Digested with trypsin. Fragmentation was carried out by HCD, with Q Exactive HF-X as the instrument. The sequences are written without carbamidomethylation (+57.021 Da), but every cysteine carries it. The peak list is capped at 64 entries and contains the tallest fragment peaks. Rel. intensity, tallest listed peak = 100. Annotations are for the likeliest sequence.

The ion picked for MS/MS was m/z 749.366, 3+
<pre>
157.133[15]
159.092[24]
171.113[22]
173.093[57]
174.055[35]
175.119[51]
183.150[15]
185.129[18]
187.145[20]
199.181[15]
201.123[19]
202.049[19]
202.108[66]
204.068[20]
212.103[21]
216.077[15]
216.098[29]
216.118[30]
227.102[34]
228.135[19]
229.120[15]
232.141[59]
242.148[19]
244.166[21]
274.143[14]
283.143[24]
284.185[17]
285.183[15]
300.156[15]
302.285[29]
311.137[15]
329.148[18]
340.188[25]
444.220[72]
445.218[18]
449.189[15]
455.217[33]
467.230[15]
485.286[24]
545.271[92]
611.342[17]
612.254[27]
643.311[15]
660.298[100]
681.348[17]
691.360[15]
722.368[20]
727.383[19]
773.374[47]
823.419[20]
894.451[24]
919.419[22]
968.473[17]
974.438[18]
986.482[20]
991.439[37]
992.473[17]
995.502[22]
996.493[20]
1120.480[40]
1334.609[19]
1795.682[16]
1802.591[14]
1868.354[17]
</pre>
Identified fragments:
660.298	y6
545.271	y5
444.220	y4
232.141	y2
173.093	b2
175.119	y1
773.374	y7
1120.480	y9
991.439	y8
227.102	int. PE
455.217	int. PEID
340.188	int. PEI
159.092	imm W
894.451	b9-H2O
995.502	b10-H2O
823.419	b8-H2O
1334.609	y11
201.123	int. ID-CO
974.438	y8-NH3
185.129	int. LA
300.156	int. DLA
157.133	int. LA-CO
229.120	int. ID
274.143	b3
Call: TATPEIDLATLEW(+31.99)IDTPDGR 0.90
Elemental formula: C97H152N24O37; Monoisotopic mass: 2245.0750 Da; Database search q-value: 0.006; Measured neutral mass: 2245.076 Da; Order not shown by the fragments: T1-A2, P4-A9, T10-L11, P17-D18